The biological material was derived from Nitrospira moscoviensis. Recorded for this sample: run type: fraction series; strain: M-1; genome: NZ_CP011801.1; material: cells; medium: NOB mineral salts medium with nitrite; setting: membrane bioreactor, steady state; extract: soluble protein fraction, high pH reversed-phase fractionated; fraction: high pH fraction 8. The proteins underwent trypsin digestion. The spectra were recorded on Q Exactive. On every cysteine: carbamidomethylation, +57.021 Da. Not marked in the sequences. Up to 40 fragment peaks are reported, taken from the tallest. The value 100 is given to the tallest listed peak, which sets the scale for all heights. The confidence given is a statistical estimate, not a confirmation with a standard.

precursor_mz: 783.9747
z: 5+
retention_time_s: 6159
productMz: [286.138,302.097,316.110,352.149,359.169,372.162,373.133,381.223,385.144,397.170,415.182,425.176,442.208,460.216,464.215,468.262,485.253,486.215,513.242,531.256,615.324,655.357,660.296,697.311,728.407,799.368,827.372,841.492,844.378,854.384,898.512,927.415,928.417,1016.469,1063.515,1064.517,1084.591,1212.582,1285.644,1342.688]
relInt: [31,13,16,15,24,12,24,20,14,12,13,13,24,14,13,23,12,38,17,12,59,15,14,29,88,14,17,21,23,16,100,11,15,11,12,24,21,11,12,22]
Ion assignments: 381.223 is y3 +HPK; 468.262 is y4 +S; 615.324 is y5 +F; 728.407 is y6 +L; 841.492 is y7 +I; 898.512 is y8 +G; 1084.591 is y9 +W; 1342.688 is y12 +GNS; 286.138 is b3 +LGD; 415.182 is b4 +E; 486.215 is b5 +A; 697.311 is b7 +PN; 844.378 is b8 +F; 1016.469 is b10 +TA; 397.170 is b4-H2O; 927.415 is b9-H2O; 302.097 is internal-GDE; 359.169 is internal-PNF; 373.133 is internal-GDEA; 460.216 is internal-PNFT; 485.253 is internal-LFSH; 531.256 is internal-PNFTA; 660.296 is internal-PNFTAE
Call: LGDEAPNFTAETTEGTINFHEWLGNSWGILFSHPK, good
Monoisotopic mass: 3914.8540 Da
Mass error: -4.3 ppm
Matched intensity: 71%
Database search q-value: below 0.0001
From protein: Peroxiredoxin (bcp3, A0A0K2GCR5)
Location: 5-39
Precursor neutral mass: 3914.837 Da
Order not fixed by the main ion series: L1-D3, P6-N7, T9-A10, E11-L23, G24-S26, H33-K35